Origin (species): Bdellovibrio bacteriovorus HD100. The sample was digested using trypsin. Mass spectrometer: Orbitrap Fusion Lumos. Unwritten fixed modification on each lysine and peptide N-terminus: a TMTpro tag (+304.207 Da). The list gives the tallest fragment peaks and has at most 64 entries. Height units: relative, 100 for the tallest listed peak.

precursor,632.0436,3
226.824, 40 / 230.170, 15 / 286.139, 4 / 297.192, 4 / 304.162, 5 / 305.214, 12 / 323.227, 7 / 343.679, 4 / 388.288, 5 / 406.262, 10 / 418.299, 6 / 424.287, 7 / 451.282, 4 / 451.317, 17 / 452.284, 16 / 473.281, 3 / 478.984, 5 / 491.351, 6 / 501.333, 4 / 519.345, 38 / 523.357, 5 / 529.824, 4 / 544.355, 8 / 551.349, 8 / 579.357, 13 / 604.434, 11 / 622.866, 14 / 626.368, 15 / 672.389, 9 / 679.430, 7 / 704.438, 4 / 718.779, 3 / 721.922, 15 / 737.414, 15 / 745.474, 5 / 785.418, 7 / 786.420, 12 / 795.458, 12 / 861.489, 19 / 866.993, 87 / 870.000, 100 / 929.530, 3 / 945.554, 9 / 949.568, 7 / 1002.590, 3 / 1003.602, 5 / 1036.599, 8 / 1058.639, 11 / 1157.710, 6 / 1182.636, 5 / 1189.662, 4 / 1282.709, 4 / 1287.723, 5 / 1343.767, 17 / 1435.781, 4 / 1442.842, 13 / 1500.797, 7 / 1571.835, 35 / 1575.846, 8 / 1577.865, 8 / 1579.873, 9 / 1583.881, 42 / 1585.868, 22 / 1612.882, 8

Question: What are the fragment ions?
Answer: y5 = 945.55, y5(2+) = 473.28, y6 +L = 1058.64, y6(2+) = 529.82, y7 +V = 1157.71, y7(2+) = 579.36, y9 +GE = 1343.77, y9(2+) = 672.39, y10 +V = 1442.84, y10(2+) = 721.92, b1 +F = 452.28, b2 +V = 551.35, b4 +GE = 737.41, b6 +VL = 949.57, b7 +S = 1036.60, y3-17 = 704.44, a1 = 424.29, a2 = 523.36, precursor-17(3+) = 626.37, int(VGE) = 286.14, intact tag = 305.21

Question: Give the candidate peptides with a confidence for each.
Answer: FVGEVLSHNKR
Posterior probability: 99%

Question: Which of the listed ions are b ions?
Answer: b1, b2, b4, b6 and b7.

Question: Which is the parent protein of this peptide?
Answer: Agmatinase (speB, Q6MHV0), residues 109 to 119.

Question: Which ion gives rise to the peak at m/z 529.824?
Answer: m/z 529.824 is y6(2+): the last 6 residues (LSHNKR), charge 2+.

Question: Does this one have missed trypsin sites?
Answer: 1, on the C-terminal side of K10.